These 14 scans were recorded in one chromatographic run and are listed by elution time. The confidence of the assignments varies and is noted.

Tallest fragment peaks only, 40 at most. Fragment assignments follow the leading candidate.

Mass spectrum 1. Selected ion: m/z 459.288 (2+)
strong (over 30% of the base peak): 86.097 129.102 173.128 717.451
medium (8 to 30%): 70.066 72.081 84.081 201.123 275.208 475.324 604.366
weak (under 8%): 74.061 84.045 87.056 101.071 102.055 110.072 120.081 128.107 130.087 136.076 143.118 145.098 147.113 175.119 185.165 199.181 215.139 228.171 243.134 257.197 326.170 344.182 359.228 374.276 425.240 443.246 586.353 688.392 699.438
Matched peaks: 147.113 (y1), 275.208 (y2), 374.276 (y3), 475.324 (y4), 604.366 (y5), 717.451 (y6), 359.228 (y6++), 201.123 (b2), 443.246 (b4), 129.102 (y1-H2O), 130.087 (y1-NH3), 257.197 (y2-H2O), 586.353 (y5-H2O), 699.438 (y6-H2O), 425.240 (b4-H2O), 173.128 (a2), 215.139 (int(IE-CO)), 228.171 (int(VK)), 243.134 (int(IE)), 326.170 (int(IET-H2O)), 344.182 (int(IET)), 72.081 (V immonium), 74.061 (T immonium), 84.045 (E-H2O immonium), 84.081 (K-NH3 immonium), 86.097 (L/I immonium), 102.055 (E immonium)
Possible peptides: {"SIIETVKK": "99%"}
Matched intensity: 89%
Observed mass: 916.561 Da

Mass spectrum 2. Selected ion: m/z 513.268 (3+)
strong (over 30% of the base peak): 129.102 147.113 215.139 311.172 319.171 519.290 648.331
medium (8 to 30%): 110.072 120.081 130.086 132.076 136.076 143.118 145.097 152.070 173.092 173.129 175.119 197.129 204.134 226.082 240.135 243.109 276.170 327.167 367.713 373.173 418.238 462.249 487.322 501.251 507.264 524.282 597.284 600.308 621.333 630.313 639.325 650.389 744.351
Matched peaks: 175.119 (y1), 319.171 (y3), 418.238 (y4), 519.290 (y5), 648.331 (y6), 462.249 (y8++), 630.313 (y6-H2O), 639.325 (y11-H2O++), 597.284 (b5-H2O), 744.351 (b6-H2O), 373.173 (b6-NH3++), 501.251 (b8-H2O++), 215.139 (a2), 507.264 (parent-H2O+++), 276.170 (int(FK)), 120.081 (F immonium)
Possible peptides: {"EIEKDFKETVGSR": "99%"}
Matched intensity: 43%
Observed mass: 1536.782 Da

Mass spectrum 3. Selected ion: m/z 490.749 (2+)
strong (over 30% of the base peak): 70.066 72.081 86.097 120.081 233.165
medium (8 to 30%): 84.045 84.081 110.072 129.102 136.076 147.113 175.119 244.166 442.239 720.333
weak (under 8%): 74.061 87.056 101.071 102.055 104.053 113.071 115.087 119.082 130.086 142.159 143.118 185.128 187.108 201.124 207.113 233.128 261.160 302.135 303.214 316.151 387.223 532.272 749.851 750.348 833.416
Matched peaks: 147.113 (y1), 244.166 (y2), 532.272 (y5), 720.333 (y7), 833.416 (y8), 261.160 (b2), 129.102 (y1-H2O), 130.086 (y1-NH3), 233.165 (a2), 70.066 (P immonium), 84.081 (K-NH3 immonium), 86.097 (L/I immonium), 87.056 (N immonium), 104.053 (M immonium), 120.081 (F immonium)
Possible peptides: {"FIGMSNSPK": "99%"}
Matched intensity: 61%
Observed mass: 979.483 Da

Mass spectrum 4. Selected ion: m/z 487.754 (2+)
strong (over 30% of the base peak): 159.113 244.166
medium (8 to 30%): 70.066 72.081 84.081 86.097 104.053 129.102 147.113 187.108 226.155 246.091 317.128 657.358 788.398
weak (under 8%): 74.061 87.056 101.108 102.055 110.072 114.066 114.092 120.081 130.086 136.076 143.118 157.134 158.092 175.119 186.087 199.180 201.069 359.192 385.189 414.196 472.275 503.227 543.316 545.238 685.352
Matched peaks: 147.113 (y1), 244.166 (y2), 359.192 (y3), 472.275 (y4), 543.316 (y5), 657.358 (y6), 788.398 (y7), 187.108 (b2), 503.227 (b5), 129.102 (y1-H2O), 130.086 (y1-NH3), 226.155 (y2-H2O), 159.113 (a2), 158.092 (int(NA-CO)), 186.087 (int(NA)), 246.091 (int(MN)), 317.128 (int(MNA)), 414.196 (int(NAID)), 70.066 (P immonium), 72.081 (V immonium), 84.081 (K-NH3 immonium), 86.097 (L/I immonium), 87.056 (N immonium), 101.108 (K immonium), 104.053 (M immonium)
Possible peptides: {"SVMNAIDPK": "99%"}
Matched intensity: 90%
Observed mass: 973.493 Da

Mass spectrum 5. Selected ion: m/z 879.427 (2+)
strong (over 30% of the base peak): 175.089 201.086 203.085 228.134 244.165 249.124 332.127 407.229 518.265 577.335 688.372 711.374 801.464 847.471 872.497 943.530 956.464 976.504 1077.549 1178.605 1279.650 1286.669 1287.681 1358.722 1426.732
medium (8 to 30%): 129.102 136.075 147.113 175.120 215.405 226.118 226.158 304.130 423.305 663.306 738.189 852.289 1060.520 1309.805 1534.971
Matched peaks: 147.113 (y1), 244.165 (y2), 407.229 (y3), 577.335 (y5), 847.471 (y8), 976.504 (y9), 1077.549 (y10), 1178.605 (y11), 1279.650 (y12), 1426.732 (y13), 203.085 (b2), 332.127 (b3), 129.102 (y1-H2O), 175.089 (a2), 304.130 (a3), 201.086 (int(AE)), 249.124 (int(FT)), 136.075 (Y immonium)
Possible peptides: {"MAEFTTTEGNVGIYPK": "99%"}
Matched intensity: 53%
Observed mass: 1756.839 Da

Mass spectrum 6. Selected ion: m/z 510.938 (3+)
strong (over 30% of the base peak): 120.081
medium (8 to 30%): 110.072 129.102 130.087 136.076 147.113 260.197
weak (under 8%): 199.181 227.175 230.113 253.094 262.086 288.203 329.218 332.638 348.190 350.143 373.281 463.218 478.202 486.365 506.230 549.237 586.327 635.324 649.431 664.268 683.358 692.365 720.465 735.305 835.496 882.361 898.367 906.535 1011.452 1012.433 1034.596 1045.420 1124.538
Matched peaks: 147.113 (y1), 260.197 (y2), 373.281 (y3), 486.365 (y4), 649.431 (y5), 720.465 (y6), 835.496 (y7), 906.535 (y8), 1034.596 (y9), 586.327 (y10++), 692.365 (y12++), 882.361 (b8), 1045.420 (b9), 129.102 (y1-H2O), 130.087 (y1-NH3), 635.324 (y11-NH3++), 683.358 (y12-H2O++), 199.181 (int(LL-CO)), 227.175 (int(LL)), 253.094 (int(DH)), 348.190 (int(AYL)), 350.143 (int(PDH)), 463.218 (int(DAYL)), 478.202 (int(PDHQ)), 664.268 (int(PDHQAD)), 110.072 (H immonium), 120.081 (F immonium), 136.076 (Y immonium)
Possible peptides: {"FPDHQADAYLLLK": "99%"}
Matched intensity: 85%
Observed mass: 1529.792 Da

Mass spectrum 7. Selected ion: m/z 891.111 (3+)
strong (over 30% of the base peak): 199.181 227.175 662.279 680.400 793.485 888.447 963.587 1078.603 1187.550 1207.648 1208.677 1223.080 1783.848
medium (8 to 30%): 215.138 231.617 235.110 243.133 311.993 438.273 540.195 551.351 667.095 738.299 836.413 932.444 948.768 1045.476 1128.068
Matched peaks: 438.273 (y3), 551.351 (y4), 680.400 (y5), 793.485 (y6), 963.587 (y8), 1078.603 (y9), 1207.648 (y10), 1783.848 (y15), 1223.080 (y21++), 227.175 (b2), 888.447 (b8), 1187.550 (b11), 199.181 (a2), 215.138 (int(LE-CO)), 243.133 (int(LE))
Possible peptides: {"ILASMEKDPSDNYEDGLLELYKK": "90%"}
Matched intensity: 70%
Observed mass: 2670.311 Da

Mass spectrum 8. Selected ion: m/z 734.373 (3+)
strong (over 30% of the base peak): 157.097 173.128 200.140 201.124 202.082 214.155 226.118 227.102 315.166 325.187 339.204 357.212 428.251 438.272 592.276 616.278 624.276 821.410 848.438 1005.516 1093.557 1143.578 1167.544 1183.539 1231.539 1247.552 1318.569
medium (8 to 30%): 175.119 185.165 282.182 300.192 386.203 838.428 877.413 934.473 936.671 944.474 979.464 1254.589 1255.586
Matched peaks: 1247.552 (y10), 624.276 (y10++), 1318.569 (y11), 157.097 (b2), 357.212 (b4), 1183.539 (y10-CH4SO), 592.276 (y10-CH4SO++), 339.204 (b4-H2O), 438.272 (b5-H2O), 282.182 (int(IAP)), 300.192 (int(VIS)), 315.166 (int(LSN)), 386.203 (int(SNIA)), 428.251 (int(LSNI))
Possible peptides: {"GVISVLSNIAPQETHDM[Oxidation]VM[Oxidation]K": "60%"}
Observed mass: 2200.097 Da

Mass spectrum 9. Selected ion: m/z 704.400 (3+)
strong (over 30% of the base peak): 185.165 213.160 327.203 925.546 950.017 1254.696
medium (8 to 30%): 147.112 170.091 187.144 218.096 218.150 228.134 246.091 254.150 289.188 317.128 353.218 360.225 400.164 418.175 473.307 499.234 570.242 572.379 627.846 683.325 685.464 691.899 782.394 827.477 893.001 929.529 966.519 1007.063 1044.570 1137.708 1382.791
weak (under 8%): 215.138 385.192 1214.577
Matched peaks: 147.112 (y1), 218.150 (y2), 289.188 (y3), 360.225 (y4), 473.307 (y5), 572.379 (y6), 685.464 (y7), 929.529 (y9), 1044.570 (y10), 1254.696 (y12), 627.846 (y12++), 1382.791 (y13), 691.899 (y13++), 827.477 (y16++), 893.001 (y17++), 950.017 (y18++), 213.160 (b2), 327.203 (b3), 185.165 (a2), 218.096 (int(NM-CO)), 228.134 (int(IN)), 246.091 (int(NM)), 317.128 (int(NMA)), 418.175 (int(NMAT)), 570.242 (int(PLDDE)), 683.325 (int(PLDDEL))
Possible peptides: {"VINMATVKPLDDELVIAAAK": "99%"}
Matched intensity: 74%
Observed mass: 2110.178 Da

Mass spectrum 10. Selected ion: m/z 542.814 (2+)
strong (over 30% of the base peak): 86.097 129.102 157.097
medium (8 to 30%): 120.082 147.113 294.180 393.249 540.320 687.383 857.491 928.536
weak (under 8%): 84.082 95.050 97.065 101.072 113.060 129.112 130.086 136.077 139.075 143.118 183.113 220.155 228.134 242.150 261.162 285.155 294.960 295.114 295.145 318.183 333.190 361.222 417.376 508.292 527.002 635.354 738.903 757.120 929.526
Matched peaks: 147.113 (y1), 294.180 (y2), 393.249 (y3), 540.320 (y4), 687.383 (y5), 857.491 (y7), 928.536 (y8), 157.097 (b2), 228.134 (b3), 285.155 (b4), 130.086 (y1-NH3), 129.102 (a2), 242.150 (int(AGI)), 261.162 (int(IF)), 295.145 (int(FF)), 318.183 (int(GIF)), 84.082 (K-NH3 immonium), 86.097 (L/I immonium), 120.082 (F immonium)
Possible peptides: {"GVAGIFFVFK": "99%"}
Matched intensity: 79%
Observed mass: 1083.613 Da

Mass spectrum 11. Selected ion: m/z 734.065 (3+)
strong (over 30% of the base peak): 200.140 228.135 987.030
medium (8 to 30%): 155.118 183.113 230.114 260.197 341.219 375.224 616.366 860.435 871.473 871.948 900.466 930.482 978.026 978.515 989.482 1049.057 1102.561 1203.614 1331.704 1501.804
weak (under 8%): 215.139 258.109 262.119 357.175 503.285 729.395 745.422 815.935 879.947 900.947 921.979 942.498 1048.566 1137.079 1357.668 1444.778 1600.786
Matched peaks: 260.197 (y2), 375.224 (y3), 503.285 (y4), 616.366 (y5), 745.422 (y6), 860.435 (y7), 989.482 (y8), 1102.561 (y9), 1203.614 (y10), 1331.704 (y11), 1444.778 (y12), 1501.804 (y13), 815.935 (y14++), 879.947 (y15++), 930.482 (y16++), 987.030 (y17++), 228.135 (b2), 341.219 (b3), 921.979 (y16-NH3++), 978.026 (y17-H2O++), 978.515 (y17-NH3++), 200.140 (a2), 215.139 (int(LT)), 230.114 (int(TQ)), 258.109 (int(QE)), 357.175 (int(LQD))
Possible peptides: {"NILTQEGLKTLEDELQDLK": "99%"}
Matched intensity: 79%
Observed mass: 2199.173 Da

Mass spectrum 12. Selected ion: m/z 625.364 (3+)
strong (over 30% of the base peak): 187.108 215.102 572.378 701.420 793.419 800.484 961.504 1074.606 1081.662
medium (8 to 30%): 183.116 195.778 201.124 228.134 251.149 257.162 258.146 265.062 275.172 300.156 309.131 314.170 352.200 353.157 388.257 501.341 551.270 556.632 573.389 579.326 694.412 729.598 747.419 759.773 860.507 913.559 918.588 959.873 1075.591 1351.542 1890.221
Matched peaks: 275.172 (y2), 388.257 (y3), 501.341 (y4), 572.378 (y5), 701.420 (y6), 800.484 (y7), 913.559 (y8), 1081.662 (y10), 215.102 (b2), 314.170 (b3), 793.419 (b7), 961.504 (b9), 1074.606 (b10), 257.162 (y2-H2O), 258.146 (y2-NH3), 187.108 (a2), 228.134 (int(VQ)), 251.149 (int(HL)), 300.156 (int(VEA)), 352.200 (int(THL))
Possible peptides: {"DVVQTHLPAIVEALLQK": "99%"}
Matched intensity: 71%
Observed mass: 1873.070 Da

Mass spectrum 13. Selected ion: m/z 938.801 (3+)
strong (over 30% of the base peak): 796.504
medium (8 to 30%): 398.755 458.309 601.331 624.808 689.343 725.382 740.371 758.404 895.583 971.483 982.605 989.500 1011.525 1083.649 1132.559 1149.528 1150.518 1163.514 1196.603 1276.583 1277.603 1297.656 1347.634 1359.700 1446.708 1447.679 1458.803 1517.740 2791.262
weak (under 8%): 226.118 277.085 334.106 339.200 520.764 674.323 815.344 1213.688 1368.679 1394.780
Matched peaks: 740.371 (y6), 1011.525 (y9), 1196.603 (y11), 1297.656 (y12), 1368.679 (y13), 689.343 (b6), 1163.514 (b10), 1276.583 (b11), 1347.634 (b12), 674.323 (b12++), 1446.708 (b13), 1517.740 (b14), 725.382 (y14-H2O++), 334.106 (int(AM[Oxidation]D))
Possible peptides: {"GFTFVHPFDDLAVATGQGTIAM[Oxidation]DIFK": "90%"}
Matched intensity: 31%
Observed mass: 2813.381 Da

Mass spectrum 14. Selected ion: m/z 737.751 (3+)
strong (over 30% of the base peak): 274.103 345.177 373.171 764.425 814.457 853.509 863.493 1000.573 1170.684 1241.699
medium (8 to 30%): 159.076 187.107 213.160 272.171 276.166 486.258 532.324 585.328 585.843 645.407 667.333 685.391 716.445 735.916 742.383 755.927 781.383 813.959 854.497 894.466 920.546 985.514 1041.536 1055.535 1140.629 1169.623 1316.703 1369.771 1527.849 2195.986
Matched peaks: 272.171 (y2), 532.324 (y4), 645.407 (y5), 716.445 (y6), 853.509 (y7), 1000.573 (y8), 1170.684 (y10), 585.843 (y10++), 1241.699 (y11), 1369.771 (y13), 685.391 (y13++), 735.916 (y14++), 1527.849 (y15), 764.425 (y15++), 813.959 (y16++), 863.493 (y17++), 159.076 (b2), 274.103 (b3), 373.171 (b4), 486.258 (b5), 585.328 (b6), 854.497 (y17-H2O++), 345.177 (a4), 213.160 (int(VI)), 814.457 (y16++ isotope)
Possible peptides: {"SADVIVVGTGAAGLFHALFLPR": "99%"}
Matched intensity: 78%
Observed mass: 2210.231 Da

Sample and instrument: Species in the dataset: Anaerostipes caccae and Pseudoramibacter alactolyticus. Recorded for this sample: material: cells; time: mid-exponential phase. The proteins were cleaved with trypsin. MS2 spectra: HCD, acquired on Q Exactive.